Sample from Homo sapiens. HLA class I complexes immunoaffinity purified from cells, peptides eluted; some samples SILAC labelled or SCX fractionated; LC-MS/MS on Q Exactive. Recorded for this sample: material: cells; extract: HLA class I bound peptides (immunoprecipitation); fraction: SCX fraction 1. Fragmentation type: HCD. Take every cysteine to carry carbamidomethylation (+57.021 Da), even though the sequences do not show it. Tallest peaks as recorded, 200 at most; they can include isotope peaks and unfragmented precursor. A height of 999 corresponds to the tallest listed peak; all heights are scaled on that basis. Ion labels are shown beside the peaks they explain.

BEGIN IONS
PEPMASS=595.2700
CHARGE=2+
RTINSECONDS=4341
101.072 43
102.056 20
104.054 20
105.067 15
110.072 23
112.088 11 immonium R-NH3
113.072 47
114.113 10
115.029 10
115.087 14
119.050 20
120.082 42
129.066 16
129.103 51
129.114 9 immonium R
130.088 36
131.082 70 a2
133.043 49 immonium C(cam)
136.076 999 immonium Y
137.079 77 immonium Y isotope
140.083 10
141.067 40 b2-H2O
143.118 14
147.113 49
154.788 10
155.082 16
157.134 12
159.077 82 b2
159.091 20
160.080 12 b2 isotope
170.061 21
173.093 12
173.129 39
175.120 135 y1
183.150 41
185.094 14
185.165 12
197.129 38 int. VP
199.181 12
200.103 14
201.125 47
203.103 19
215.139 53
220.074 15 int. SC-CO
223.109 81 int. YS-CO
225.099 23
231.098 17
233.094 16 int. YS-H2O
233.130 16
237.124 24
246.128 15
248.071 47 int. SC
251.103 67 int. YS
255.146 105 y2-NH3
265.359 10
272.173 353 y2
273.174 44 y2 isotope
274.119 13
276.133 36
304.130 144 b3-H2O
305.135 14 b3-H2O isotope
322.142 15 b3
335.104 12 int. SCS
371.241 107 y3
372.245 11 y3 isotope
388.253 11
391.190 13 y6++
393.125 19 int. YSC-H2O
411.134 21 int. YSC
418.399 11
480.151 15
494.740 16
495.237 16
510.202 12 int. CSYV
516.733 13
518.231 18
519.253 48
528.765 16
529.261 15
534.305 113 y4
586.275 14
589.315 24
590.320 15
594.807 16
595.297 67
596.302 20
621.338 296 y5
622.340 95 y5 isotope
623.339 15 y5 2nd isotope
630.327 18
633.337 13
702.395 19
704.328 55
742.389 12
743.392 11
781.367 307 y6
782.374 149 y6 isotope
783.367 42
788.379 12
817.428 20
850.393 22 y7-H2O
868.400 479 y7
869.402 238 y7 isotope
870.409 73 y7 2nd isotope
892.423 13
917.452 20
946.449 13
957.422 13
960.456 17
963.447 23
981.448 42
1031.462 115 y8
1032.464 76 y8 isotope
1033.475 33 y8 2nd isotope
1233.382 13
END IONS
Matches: {"GTYSCSYVPR": 0.99}
Chemical formula: C51H76N14O17S
Calculated mass: 1188.5234 Da
Explained intensity: 74%
Bonds covered: 8 of 9
Protein: Filamin-A (FLNA, P21333)
Location: 729-738
Taxon: Homo sapiens
Stretches of unproven order: G1-T2